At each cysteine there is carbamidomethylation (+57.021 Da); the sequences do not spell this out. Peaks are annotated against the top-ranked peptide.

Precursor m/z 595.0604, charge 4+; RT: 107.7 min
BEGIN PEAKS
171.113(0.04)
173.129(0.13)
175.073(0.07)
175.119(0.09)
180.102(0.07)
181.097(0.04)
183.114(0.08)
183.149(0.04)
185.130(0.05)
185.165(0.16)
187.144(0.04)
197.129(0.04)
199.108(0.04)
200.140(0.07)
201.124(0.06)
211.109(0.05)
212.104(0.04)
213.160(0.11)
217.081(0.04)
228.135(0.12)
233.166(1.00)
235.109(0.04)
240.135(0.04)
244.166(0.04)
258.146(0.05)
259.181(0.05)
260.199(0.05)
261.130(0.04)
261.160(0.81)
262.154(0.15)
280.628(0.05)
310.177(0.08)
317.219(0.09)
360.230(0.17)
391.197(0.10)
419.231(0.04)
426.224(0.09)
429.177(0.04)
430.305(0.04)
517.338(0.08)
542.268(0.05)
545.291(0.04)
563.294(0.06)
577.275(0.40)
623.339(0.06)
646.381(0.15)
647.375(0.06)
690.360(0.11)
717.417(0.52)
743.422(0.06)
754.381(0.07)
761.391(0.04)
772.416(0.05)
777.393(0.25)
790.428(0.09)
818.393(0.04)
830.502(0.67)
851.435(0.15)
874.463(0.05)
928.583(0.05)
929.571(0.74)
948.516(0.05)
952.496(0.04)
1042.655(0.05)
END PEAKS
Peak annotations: y1 +R 175.12 | y2 +S 262.15 | y3 +E 391.20 | y4 +W 577.28 | y5 +I 690.36 | y6 +S 777.39 | b2 +LN 228.14 | b7 790.43 | y4-NH3++ 280.63 | b2-NH3 211.11 | b7-H2O 772.42 | a2 200.14
Match: LNPQHTVPTLVDDGLSIWESR
Confidence: very likely
Close rivals: -
Monoisotopic mass: 2376.2074 Da
Precursor mass error: +2.2 ppm
Bonds covered: 8 of 20
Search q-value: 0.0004
Precursor neutral mass: 2376.212 Da
Looks chimeric with: FLVLAESLGLK/2 at m/z 595.36, with y2 260.20 | b2 261.16 | y3 317.22 | b3 360.23 | y4 430.31 | y5 517.34 | y6 646.38 | y7 717.42 | y8 830.50 | y9 929.57 | y10 1042.66

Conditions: Species sampled: Bombyx mori. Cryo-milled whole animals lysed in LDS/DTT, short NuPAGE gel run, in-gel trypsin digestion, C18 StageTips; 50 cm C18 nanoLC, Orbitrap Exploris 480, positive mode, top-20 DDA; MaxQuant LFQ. Sample details: material: whole animal; time: pupa, day 3 post-pupation; stage: pupa. Protease: trypsin. Fragmentation was carried out by HCD, with Orbitrap Exploris 480 as the instrument.